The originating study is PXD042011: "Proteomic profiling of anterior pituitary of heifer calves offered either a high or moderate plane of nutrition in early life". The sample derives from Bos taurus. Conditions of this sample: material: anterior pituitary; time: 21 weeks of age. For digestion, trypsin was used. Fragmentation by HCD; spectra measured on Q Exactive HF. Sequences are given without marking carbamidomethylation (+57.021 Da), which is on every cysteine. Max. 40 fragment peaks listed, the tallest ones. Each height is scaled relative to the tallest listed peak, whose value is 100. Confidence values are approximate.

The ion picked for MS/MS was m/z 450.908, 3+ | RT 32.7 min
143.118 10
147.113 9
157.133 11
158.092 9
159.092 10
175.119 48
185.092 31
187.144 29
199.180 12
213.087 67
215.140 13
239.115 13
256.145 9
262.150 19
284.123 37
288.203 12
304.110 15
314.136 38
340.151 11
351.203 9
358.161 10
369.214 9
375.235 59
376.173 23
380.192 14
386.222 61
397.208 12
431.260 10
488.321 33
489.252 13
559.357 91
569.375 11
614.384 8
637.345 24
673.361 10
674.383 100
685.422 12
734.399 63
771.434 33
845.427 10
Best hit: HTHIQPWYLR (firm)
Elemental formula: C64H91N19O14 | Theoretical neutral mass: 1349.6993 Da | Share of listed intensity explained: 23% | Bonds covered: 7 of 9 | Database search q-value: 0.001 | Organism: Bos taurus | Neutral mass: 1349.702 Da | Residues whose order the peaks leave open: H1-T2, W7-Y8
Annotated peaks: y1 (175.12), y2 (288.20), y4 (637.35), y5 (734.40), b2 (239.12), b3 (376.17), b4 (489.25), y1-NH3 (158.09), y6-NH3 (845.43), b3-H2O (358.16), Imm-W (159.09)
Apparently also in the isolation window: GAPDAILSR (2+, m/z 450.25): y2 (262.15), y3 (375.24), y4 (488.32), y5 (559.36), y6 (674.38), y7 (771.43)